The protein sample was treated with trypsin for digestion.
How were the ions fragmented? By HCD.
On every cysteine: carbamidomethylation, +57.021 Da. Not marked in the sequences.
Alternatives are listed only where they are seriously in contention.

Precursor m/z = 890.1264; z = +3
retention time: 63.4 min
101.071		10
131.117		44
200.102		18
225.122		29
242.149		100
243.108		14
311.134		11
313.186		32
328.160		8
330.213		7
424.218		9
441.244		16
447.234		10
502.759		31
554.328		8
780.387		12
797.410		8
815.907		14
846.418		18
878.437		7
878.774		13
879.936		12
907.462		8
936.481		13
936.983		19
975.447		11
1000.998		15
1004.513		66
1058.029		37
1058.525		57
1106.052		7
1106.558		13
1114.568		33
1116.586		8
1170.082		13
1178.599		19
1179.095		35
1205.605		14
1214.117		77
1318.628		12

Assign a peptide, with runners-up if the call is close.
LQAQLNELQAQLSQKEQAAEHYK (99%)

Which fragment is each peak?
y3 447.234; y7 846.418; y8 975.447; y11 1318.628; y13++ 780.387; y14++ 815.907; y15++ 879.936; y16++ 936.481; y17++ 1000.998; y18++ 1058.029; y19++ 1114.568; y20++ 1178.599; y21++ 1214.117; b2 242.149; b3 313.186; b4 441.244; b5 554.328; b7 797.410; y19-NH3++ 1106.052; y20-NH3++ 1170.082; y21-NH3++ 1205.605; b2-NH3 225.122; b4-NH3 424.218; int(QA) 200.102; int(QAQ) 328.160; immonium Q 101.071; y16++ 13C 936.983; y18++ 13C 1058.525; y19-NH3++ 13C 1106.558; y20++ 13C 1179.095

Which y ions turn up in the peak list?
y3, y7, y8, y11, y13, y14, y15, y16, y17, y18, y19, y20 and y21.

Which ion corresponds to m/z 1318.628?
At m/z 1318.628: y11, corresponding to the last 11 residues (SQKEQAAEHYK), charge 1+.

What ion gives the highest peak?
m/z 242.149 is due to b2, that is, the first 2 residues (LQ), charge 1+.